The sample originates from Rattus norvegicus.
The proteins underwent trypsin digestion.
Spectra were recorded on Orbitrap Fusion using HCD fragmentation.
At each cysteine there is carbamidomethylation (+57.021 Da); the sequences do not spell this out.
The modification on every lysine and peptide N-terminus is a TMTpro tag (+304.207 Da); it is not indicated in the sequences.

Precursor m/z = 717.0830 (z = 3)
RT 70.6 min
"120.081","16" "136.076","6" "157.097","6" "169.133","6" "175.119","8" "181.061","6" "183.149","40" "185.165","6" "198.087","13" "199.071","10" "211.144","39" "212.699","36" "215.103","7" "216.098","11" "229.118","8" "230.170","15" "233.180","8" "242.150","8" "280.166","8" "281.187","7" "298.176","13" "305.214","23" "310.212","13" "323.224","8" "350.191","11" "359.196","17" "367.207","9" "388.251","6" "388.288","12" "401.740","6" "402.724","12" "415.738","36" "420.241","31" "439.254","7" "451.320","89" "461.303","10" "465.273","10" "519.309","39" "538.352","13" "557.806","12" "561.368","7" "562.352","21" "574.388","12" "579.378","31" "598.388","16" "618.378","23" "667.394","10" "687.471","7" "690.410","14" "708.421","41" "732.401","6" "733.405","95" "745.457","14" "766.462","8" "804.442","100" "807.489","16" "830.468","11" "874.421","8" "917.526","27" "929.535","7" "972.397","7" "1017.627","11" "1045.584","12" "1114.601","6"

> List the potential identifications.
DVVDALQSPLVEQK
Est. probability: 99%

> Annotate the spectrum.
804.442 [b5] | 733.405 [b4] | 451.320 [y1] | 708.421 [y3] | 183.149 [PL-CO internal] | 519.309 [b2] | 211.144 [PL internal] | 420.241 [b1] | 579.378 [y2] | 917.526 [b6] | 305.214 [whole tag] | 618.378 [b3] | 562.352 [y2-NH3] | 807.489 [y4] | 690.410 [y3-H2O] | 198.087 [QS-H2O internal] | 310.212 [PLV internal] | 298.176 [SPL internal] | 1045.584 [b7] | 1017.627 [y6] | 216.098 [QS internal] | 280.166 [SPL-H2O internal] | 229.118 [VE internal] | 242.150 [LQ internal] | 561.368 [y2-H2O] | 215.103 [VD internal] | 439.254 [PLVE internal] | 1114.601 [b8-H2O]

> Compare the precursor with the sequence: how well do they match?
The calculated value is m/z 717.0835, and the resulting error is -0.7 ppm.

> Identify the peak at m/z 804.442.
m/z: 804.442 | Ion: b5 | Description: the first 5 residues (DVVDA), charge 1+